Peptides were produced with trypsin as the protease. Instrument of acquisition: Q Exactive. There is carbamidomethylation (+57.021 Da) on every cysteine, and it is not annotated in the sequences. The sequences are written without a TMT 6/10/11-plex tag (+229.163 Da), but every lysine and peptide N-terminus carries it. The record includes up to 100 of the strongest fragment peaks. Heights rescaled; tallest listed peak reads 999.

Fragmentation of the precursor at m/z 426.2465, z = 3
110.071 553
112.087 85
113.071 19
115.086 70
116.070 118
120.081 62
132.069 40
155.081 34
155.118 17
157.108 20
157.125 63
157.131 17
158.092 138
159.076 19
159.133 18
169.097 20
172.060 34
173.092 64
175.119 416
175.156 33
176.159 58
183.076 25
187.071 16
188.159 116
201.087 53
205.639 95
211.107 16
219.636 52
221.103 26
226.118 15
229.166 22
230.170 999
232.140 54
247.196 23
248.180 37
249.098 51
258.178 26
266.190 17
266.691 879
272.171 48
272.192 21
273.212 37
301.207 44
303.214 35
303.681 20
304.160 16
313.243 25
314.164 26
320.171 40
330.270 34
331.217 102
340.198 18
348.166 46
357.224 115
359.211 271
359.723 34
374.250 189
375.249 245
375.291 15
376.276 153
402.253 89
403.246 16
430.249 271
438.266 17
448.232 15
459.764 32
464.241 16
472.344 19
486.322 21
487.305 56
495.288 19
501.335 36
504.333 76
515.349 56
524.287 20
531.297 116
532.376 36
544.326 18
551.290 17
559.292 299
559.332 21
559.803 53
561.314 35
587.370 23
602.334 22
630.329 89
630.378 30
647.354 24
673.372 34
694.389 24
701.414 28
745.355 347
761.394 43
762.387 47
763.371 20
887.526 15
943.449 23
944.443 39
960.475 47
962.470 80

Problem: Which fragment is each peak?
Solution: imm R-NH3 112.09, y1-H2O 157.11, y1-NH3 158.09, y1 175.12, intact tag 230.17, y2-NH3++ 258.18, y2++ 266.69, a1 331.22, b1 359.21, y4++ 359.72, a2 402.25, b2 430.25, y6++ 459.76, y2-NH3 515.35, a3 531.30, y2 532.38, internal ADK 544.33, b3 559.29, a4 602.33, b4 630.33, y3-NH3 630.38, internal EADK 673.37, y4-NH3 701.41, b5 745.36

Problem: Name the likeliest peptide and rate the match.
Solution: EAEADKR (98%)

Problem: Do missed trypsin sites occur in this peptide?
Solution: Uncut after K6; total 1.

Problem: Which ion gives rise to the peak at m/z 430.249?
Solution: The ion observed at m/z 430.249 is b2. It represents the first 2 residues (EA), charge 1+.

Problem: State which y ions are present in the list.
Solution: y1, y2, y4 and y6.

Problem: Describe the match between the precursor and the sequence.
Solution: The mass error is -0.9 ppm, as the calculated m/z is 426.2469.